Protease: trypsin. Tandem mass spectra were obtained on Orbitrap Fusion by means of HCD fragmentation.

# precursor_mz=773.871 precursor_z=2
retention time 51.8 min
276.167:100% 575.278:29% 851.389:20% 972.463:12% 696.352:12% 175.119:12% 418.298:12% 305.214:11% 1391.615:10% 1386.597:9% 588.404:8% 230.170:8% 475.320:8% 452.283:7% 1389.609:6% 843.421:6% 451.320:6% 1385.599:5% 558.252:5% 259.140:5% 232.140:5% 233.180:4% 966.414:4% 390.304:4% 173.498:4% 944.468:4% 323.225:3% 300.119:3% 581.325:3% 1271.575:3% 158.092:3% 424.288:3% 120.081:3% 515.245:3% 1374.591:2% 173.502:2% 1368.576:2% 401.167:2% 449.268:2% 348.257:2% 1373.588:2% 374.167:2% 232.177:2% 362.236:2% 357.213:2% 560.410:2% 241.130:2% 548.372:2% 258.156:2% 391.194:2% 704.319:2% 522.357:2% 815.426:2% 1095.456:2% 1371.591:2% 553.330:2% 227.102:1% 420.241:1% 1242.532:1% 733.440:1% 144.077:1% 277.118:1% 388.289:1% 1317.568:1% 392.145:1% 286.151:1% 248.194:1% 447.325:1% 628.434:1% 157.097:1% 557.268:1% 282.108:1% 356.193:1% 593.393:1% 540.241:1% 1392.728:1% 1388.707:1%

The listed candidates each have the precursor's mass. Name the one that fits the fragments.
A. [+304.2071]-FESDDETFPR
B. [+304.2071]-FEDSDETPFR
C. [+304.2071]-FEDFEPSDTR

C ([+304.2071]-FEDFEPSDTR). A count of matched b and y ions gives 5 for A, 7 for B and 14 for C.

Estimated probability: 0.99
Interpreted peaks: 120.081 -> imm. F | 158.092 -> y1-NH3 | 175.119 -> y1 | 227.102 -> internal EP | 258.156 -> y2-H2O | 259.140 -> y2-NH3 | 276.167 -> y2 | 277.118 -> internal FE | 282.108 -> internal PSD-H2O | 300.119 -> internal PSD | 305.214 -> intact tag | 374.167 -> y3-NH3 | 391.194 -> y3 | 392.145 -> internal EDF | 401.167 -> internal PSDT | 424.288 -> a1 | 452.283 -> b1 | 553.330 -> a2 | 557.268 -> y5-H2O | 558.252 -> y5-NH3 | 575.278 -> y5 | 581.325 -> b2 | 696.352 -> b3 | 704.319 -> y6 | 815.426 -> a4 | 843.421 -> b4 | 851.389 -> y7 | 944.468 -> a5 | 966.414 -> y8 | 972.463 -> b5 | 1095.456 -> y9 | 1271.575 -> b8